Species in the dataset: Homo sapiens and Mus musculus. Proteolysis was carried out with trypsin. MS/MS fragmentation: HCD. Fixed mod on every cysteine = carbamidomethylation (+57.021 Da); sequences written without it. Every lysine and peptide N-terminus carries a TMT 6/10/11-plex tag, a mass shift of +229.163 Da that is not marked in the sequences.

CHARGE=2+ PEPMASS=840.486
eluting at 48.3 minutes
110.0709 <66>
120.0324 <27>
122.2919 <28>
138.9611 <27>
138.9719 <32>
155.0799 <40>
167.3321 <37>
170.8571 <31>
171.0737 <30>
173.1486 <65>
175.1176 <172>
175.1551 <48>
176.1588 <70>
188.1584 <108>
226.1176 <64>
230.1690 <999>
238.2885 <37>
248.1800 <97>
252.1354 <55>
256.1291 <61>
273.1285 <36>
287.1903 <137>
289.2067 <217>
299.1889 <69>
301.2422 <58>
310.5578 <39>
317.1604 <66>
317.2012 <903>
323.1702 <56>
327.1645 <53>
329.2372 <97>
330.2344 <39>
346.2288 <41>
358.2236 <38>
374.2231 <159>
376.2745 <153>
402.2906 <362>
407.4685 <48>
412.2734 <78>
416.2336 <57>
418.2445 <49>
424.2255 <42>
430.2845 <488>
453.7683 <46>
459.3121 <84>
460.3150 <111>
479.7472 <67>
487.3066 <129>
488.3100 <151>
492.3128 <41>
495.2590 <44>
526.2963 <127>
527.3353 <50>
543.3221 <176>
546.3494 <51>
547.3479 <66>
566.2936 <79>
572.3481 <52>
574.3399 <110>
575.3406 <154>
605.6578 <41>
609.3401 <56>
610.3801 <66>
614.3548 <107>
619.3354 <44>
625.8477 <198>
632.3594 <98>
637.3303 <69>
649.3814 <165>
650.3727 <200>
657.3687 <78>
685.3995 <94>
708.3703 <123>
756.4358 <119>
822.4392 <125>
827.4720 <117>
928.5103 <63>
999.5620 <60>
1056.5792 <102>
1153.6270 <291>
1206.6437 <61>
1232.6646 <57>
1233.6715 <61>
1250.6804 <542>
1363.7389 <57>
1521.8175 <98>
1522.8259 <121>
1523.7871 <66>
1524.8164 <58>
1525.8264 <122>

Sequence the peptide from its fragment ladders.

Precursor at m/z 840.486 and 2+, hence neutral mass 1678.957 Da.

In the y series, reading runs from the C-terminus and begins at water plus a proton (19.018):
y1 175.1176: +156.0998 = R
y 543.3221: +368.2045 = a gap that this step does not resolve
y 614.3548: +71.0327 = A
y 685.3995: +71.0447 = A
y 756.4358: +71.0363 = A
y 827.4720: +71.0362 = A
y 928.5103: +101.0383 = T
y 999.5620: +71.0517 = A
y 1056.5792: +57.0172 = G
y 1153.6270: +97.0478 = P
y 1250.6804: +97.0534 = P
From: last y ion; to: whole peptide (MH+); difference: 429.28 = perhaps L/I + S, or T + V, after taking off the terminal +229.16 (order unknown)

b series, reading in from the N-terminus, initial value a proton (1.007):
b1 317.2012: +316.1939 = S with the terminal +229.16
b2 430.2845: +113.0833 = L/I
b3 527.3353: +97.0508 = P

The steps fix SLPPGATAAAA{368.2045}R, where a mass stands for residues that they leave open. L = Leu or Ile.

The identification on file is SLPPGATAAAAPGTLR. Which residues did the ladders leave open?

368.2045 = PGTL (calculated 368.206)
The whole peptide comes to 1678.957 Da, against 1678.957 measured.

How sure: 0.99
Assignments:
155.0799 → PG internal
175.1176 → y1
226.1176 → PGA internal
230.1690 → cleaved tag
252.1354 → PPG internal
256.1291 → PGT internal
289.2067 → a1
317.2012 → b1
323.1702 → PPGA internal
327.1645 → PGAT internal
402.2906 → a2
412.2734 → b2-H2O
430.2845 → b2
526.2963 → y5-NH3
527.3353 → b3
543.3221 → y5
614.3548 → y6
625.8477 → y14²⁺
685.3995 → y7
756.4358 → y8
827.4720 → y9
928.5103 → y10
999.5620 → y11
1056.5792 → y12
1153.6270 → y13
1232.6646 → y14-H2O
1233.6715 → y14-NH3
1250.6804 → y14